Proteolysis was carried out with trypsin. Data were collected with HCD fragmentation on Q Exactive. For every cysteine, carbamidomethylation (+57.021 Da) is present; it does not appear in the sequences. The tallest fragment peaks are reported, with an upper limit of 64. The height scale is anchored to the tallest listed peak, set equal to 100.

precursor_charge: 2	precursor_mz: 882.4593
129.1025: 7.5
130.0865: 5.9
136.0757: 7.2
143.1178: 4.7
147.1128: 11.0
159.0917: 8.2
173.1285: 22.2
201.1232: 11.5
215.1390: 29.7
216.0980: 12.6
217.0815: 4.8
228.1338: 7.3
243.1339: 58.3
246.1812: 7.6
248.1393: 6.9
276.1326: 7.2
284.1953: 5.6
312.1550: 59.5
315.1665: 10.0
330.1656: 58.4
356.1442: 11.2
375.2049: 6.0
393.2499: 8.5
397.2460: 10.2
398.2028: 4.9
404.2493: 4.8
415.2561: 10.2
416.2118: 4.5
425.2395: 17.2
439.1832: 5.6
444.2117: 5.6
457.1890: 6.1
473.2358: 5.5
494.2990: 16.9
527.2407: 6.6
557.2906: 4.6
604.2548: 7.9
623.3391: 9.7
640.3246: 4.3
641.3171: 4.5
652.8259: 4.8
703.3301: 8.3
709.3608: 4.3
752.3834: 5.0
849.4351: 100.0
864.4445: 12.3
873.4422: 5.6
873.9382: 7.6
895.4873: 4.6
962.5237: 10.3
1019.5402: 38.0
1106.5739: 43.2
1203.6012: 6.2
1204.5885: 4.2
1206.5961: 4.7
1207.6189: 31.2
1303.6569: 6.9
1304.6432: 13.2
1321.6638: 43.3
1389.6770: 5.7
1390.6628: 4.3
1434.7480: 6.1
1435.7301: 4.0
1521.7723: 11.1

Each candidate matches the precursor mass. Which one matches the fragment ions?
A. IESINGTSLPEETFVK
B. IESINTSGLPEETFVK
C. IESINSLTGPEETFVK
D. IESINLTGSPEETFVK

B, which is IESINTSGLPEETFVK.

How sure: 99%
Explained peaks: 849.44 [y7]; 312.16 [b3-H2O]; 330.17 [b3]; 243.13 [b2]; 1321.66 [y12]; 1106.57 [y10]; 1019.54 [y9]; 1207.62 [y11]; 215.14 [a2]; 173.13 [int(SI-CO)]; 425.24 [b4-H2O]; 494.30 [y4]; 1304.64 [y12-NH3]; 216.10 [int(NT)]; 201.12 [int(SI)]; 356.14 [int(PEE)]; 1521.77 [y14]; 147.11 [y1]; 962.52 [y8]; 315.17 [int(SIN)]; 623.34 [y5]; 393.25 [y3]; 703.33 [int(PEETFV)]; 246.18 [y2]; 873.94 [prec-NH3²⁺]; 129.10 [y1-H2O]; 228.13 [int(IN)]; 1303.66 [y12-H2O]; 1434.75 [y13]; 130.09 [y1-NH3]; 444.21 [int(ESIN)]; 752.38 [y6]; 217.08 [int(ES)]; 652.83 [y12-NH3²⁺]; 557.29 [b5]; 416.21 [int(SINT)]; 641.32 [b6-NH3]; 640.32 [b6-H2O]; 709.36 [y13-NH3²⁺]